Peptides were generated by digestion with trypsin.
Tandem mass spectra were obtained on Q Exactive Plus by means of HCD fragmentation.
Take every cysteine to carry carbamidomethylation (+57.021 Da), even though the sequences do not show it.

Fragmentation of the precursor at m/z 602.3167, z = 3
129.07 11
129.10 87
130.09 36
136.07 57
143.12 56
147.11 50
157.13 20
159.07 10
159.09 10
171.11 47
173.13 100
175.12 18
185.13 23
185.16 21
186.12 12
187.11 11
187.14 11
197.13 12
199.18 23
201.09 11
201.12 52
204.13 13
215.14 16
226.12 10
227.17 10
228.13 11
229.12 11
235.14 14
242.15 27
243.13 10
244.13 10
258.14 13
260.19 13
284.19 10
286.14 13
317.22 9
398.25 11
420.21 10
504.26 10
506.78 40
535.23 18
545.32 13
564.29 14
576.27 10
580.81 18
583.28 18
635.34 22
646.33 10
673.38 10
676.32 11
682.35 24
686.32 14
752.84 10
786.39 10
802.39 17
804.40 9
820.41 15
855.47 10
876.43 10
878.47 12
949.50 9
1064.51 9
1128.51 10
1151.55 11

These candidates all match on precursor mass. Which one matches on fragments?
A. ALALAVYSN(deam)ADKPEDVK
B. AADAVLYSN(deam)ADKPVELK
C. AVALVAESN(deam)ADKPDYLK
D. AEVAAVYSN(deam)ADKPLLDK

Answer: C
Looking at matched b and y ions, we get 2 for A, 2 for B, 11 for C and 3 for D.

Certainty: secure, 98%
Marked peaks:
mz,ion
129.10,y1-18
136.07,imm. Y
143.12,a2
147.11,y1
171.11,b2
130.09,y1-17
242.15,b3
635.34,y5
260.19,y2
878.47,y7
1151.55,y10
676.32,y12^2
284.19,int. VAL
576.27,y10^2
949.50,y8
1064.51,y9